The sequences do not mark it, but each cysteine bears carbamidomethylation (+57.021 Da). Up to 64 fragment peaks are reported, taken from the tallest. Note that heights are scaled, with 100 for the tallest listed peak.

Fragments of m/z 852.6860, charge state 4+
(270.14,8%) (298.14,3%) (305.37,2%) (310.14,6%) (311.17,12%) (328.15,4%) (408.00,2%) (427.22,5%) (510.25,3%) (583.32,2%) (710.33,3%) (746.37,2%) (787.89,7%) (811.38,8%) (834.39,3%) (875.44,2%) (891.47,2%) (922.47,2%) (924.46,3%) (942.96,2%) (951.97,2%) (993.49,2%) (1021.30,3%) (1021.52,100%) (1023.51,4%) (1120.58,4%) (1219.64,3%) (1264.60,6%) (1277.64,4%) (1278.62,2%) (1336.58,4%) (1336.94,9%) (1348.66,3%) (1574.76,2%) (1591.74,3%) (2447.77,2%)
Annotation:
510.25 → y4
710.33 → y6
811.38 → y7
924.46 → y8
1021.52 → y9
1120.58 → y10
1219.64 → y11
922.47 → y17++
1348.66 → y25-NH3++
270.14 → b3-H2O
298.14 → internal EPA
310.14 → internal EPT-H2O
311.17 → internal PVN
328.15 → internal EPT
Interpretation: SSIPVNPGQQAVKEEPAEPTEVVPLTAEAYEK - strong
Calculated monoisotopic mass: 3406.7144 Da | Precursor mass error: +0.1 ppm | Backbone bonds with an ion: 8 of 31 | Protein: D-arabinitol 2-dehydrogenase (BJF96_g2772, A0A2J8CWY0) | Residues: 59-90 | Protein's organism: Verticillium dahliae | Residues the ladder does not order: S1-E15, P16-E21, A27-E28, A29-K32

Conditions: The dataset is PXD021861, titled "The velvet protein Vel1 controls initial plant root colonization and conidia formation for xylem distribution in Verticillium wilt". Species of origin: Verticillium dahliae JR2. Sample details: strain: JR2; material: mycelium; medium: potato dextrose medium; time: 72 h growth; extract: GFP-Trap affinity pull-down. Enzyme: trypsin. The instrument in this experiment was Q Exactive HF. Where isotope peaks gave a fragment's charge, it was converted to its singly charged m/z.